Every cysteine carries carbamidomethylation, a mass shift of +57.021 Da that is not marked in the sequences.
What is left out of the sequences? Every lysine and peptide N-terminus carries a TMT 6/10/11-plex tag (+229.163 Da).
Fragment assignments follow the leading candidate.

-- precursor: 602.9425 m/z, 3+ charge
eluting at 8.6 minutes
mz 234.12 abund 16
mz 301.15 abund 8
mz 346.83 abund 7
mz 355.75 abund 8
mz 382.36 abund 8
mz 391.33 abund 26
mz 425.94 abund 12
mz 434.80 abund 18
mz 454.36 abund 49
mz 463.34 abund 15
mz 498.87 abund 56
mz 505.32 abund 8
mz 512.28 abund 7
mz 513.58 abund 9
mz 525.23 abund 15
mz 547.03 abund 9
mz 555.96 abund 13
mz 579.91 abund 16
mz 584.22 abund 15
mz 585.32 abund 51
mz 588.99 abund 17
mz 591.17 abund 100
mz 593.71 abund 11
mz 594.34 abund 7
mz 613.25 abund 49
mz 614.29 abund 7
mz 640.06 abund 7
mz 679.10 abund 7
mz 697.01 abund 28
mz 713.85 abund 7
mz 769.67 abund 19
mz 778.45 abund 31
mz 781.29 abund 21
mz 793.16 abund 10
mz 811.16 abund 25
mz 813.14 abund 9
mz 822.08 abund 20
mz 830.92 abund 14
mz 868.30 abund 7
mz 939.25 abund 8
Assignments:
y2 +SQ 234.12
y5 +GSM(+15.99) 525.23
y6 +D 640.06
y7 +G 697.01
y8 +N 811.16
y10 +GA 939.25
b1 +A 301.15
b3 +PN 512.28
b4 +T 613.25
b5^2 +P 355.75
b6 +A 781.29
b6^2 391.33
b7 +S 868.30
b7^2 434.80
b8^2 +G 463.34
b9^2 +A 498.87
b10^2 +N 555.96
b11^2 +G 584.22
b14^2 +DGS 713.85
b16^2 +M(+15.99)S 830.92
y7-H2O 679.10
b8-H2O^2 454.36
b15-H2O^2 778.45
b4 13C 614.29
Possible peptides:
1. APNTPASGANGDGSM(+15.99)SQ | confident, 99%
Elemental formula: C68[13C]4H116N21[15N]O30S
Monoisotopic mass: 1805.8053 Da
Precursor mass error: +0.2 ppm
Explained intensity: 59%
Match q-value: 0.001
Order not shown by the fragments: P2-N3, G13-S14

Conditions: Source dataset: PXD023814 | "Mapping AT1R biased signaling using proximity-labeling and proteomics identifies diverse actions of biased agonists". Organism: Homo sapiens. Experimental condition: material: cells (streptavidin-enriched proximity-labeled proteins); genotype: doxycycline-inducible AT1R-APEX overexpression; extract: biotin-streptavidin enrichment; method: TMT multiplexed labeling, Orbitrap. The digesting enzyme was trypsin. Fragmentation was done with CID. The fragment scans are low resolution (about ±0.5 m/z).